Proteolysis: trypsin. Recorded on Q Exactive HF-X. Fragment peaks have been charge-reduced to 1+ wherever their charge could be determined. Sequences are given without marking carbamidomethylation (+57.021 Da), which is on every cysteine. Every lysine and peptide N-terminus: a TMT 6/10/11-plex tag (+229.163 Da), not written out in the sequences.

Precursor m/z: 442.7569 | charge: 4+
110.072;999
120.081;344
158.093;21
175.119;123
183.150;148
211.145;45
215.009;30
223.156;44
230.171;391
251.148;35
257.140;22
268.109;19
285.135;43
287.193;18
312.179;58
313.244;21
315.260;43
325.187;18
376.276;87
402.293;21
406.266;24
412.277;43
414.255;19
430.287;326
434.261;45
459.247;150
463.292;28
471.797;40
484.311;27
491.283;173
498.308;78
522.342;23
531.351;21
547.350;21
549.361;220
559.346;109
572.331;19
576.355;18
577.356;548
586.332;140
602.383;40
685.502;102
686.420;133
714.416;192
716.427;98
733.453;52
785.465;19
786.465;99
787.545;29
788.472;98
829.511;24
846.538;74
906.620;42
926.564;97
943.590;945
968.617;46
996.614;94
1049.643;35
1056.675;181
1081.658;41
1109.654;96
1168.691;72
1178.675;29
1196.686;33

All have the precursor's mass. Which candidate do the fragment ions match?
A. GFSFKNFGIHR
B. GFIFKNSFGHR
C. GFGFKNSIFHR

GFGFKNSIFHR (C). How many b and y ions match? 4 for A, 5 for B and 10 for C.

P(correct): 99%
Fragment ions: 110.07 is imm H, 120.08 is imm F, 158.09 is y1-NH3+, 175.12 is y1+, 230.17 is intact tag, 287.19 is b1+, 312.18 is y2+, 406.27 is a2+, 434.26 is b2+, 459.25 is y3+, 463.29 is a3+, 491.28 is b3+, 498.31 is b5++, 559.35 is int KNS, 572.33 is y4+, 1081.66 is a6+, 1109.65 is b6+, 1168.69 is a7+, 1178.68 is b7-H2O+, 1196.69 is b7+